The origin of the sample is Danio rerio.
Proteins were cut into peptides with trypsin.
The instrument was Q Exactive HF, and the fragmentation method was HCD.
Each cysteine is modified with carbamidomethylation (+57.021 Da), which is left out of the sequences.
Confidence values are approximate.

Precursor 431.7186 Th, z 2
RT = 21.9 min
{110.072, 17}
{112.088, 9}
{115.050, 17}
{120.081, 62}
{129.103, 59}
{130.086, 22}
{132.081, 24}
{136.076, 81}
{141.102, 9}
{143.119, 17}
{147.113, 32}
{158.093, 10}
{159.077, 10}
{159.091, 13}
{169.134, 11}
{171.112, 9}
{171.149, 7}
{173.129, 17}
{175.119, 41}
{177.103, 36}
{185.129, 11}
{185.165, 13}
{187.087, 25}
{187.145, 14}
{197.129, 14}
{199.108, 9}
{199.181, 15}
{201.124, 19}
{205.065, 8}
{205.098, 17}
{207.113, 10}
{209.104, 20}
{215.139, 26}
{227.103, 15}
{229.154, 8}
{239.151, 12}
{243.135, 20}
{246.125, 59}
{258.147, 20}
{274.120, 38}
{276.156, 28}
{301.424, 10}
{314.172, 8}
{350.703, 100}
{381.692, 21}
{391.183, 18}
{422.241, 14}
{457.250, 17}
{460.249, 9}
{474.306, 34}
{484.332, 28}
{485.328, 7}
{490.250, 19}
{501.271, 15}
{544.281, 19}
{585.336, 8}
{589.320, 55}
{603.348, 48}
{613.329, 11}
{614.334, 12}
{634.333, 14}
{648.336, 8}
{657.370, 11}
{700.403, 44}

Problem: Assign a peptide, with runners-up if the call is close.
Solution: SWVVDEK (near certain, 98%)

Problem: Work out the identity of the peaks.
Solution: 129.10 [y1-18]; 130.09 [y1-17]; 147.11 [y1]; 159.09 [immonium W]; 246.13 [a2]; 258.15 [y2-18]; 274.12 [b2]; 276.16 [y2]; 314.17 [int. VVD]; 391.18 [y3]; 490.25 [y4]; 589.32 [y5]

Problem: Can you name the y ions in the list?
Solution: y1, y2, y3, y4 and y5.

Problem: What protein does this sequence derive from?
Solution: Obg-like ATPase 1 (ola1, Q7ZU42), residues 191 to 197.